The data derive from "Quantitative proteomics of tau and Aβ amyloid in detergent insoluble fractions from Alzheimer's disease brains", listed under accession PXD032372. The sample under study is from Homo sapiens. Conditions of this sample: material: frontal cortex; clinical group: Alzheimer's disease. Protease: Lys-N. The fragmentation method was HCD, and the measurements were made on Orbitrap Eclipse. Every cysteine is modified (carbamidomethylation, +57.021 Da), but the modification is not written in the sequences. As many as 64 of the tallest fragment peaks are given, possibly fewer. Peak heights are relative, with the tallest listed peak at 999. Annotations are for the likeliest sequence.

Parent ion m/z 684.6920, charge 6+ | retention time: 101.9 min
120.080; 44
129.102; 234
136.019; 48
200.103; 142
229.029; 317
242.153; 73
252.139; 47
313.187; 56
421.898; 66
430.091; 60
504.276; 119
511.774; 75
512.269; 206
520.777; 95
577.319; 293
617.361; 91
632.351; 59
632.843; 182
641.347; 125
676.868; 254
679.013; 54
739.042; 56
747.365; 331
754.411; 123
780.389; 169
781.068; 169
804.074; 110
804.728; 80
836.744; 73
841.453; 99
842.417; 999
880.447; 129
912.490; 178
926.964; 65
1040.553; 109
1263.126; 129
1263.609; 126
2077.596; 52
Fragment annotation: [(504.276, "y_4"), (617.361, "y_5 +I"), (754.411, "y_6 +H"), (841.453, "y_7 +S"), (912.490, "y_8 +A"), (1040.553, "y_9 +Q"), (520.777, "y_9++"), (577.319, "y_10++ +I"), (641.347, "y_11++ +Q"), (676.868, "y_12++ +A"), (747.365, "b_19+++"), (780.389, "b_20+++ +V"), (804.074, "b_21+++ +A"), (1263.126, "b_22++ +D"), (842.417, "b_22+++"), (511.774, "y_9-H2O++"), (512.269, "y_9-NH3++"), (632.351, "y_11-H2O++"), (632.843, "y_11-NH3++"), (200.103, "internal AQ"), (313.187, "internal LAQ"), (120.080, "imm F")]
Hits:
1. KVQSLQDEVAFLRSNHEEEVADLLAQIQASHITVER: strong
Mods: none
Elemental formula: C177H288N52O60
Calculated monoisotopic mass: 4102.1083 Da
Precursor mass error: +0.0 ppm
Bond coverage: 13 of 35
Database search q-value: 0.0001
Precursor neutral mass: 4102.108 Da
Residues whose order the peaks leave open: K1-E19, T33-R36